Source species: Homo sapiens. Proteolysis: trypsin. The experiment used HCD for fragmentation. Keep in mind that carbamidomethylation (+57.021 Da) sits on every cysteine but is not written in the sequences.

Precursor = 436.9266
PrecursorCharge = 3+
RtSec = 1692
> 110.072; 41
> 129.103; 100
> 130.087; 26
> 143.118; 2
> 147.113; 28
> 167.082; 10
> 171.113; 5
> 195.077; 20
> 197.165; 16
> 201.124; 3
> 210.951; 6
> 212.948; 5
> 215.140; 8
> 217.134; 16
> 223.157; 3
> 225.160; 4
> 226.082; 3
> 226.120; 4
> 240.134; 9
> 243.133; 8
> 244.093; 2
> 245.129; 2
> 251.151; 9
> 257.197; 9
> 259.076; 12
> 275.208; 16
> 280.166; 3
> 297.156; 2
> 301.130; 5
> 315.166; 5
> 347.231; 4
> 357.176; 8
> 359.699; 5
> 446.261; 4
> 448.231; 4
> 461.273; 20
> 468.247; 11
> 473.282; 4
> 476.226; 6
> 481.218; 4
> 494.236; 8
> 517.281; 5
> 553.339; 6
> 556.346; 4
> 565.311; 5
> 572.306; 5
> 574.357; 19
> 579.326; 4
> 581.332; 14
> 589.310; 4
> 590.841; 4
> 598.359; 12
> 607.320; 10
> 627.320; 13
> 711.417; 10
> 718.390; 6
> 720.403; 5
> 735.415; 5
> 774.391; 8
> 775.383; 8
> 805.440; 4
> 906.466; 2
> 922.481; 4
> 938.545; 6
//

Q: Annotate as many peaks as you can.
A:
| m/z | ion |
|---|---|
| 147.113 | y1 +K |
| 275.208 | y2 +K |
| 461.273 | y4 +GE |
| 574.357 | y5 +I |
| 711.417 | y6 +H |
| 938.545 | y8 +NI |
| 590.841 | y10 2+ +IE |
| 598.359 | b5 |
| 735.415 | b6 +H |
| 129.103 | y1-H2O |
| 130.087 | y1-NH3 |
| 257.197 | y2-H2O |
| 556.346 | y5-H2O |
| 225.160 | b2-NH3 |
| 468.247 | b4-NH3 |
| 581.332 | b5-NH3 |
| 718.390 | b6-NH3 |
| 359.699 | b6-NH3 2+ |
| 297.156 | int(GEK-H2O) |
| 315.166 | int(GEK) |
| 357.176 | int(IEN) |
| 494.236 | int(ENIH) |
| 110.072 | imm H |

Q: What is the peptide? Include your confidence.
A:
1. KIENIHIGEKK, 99%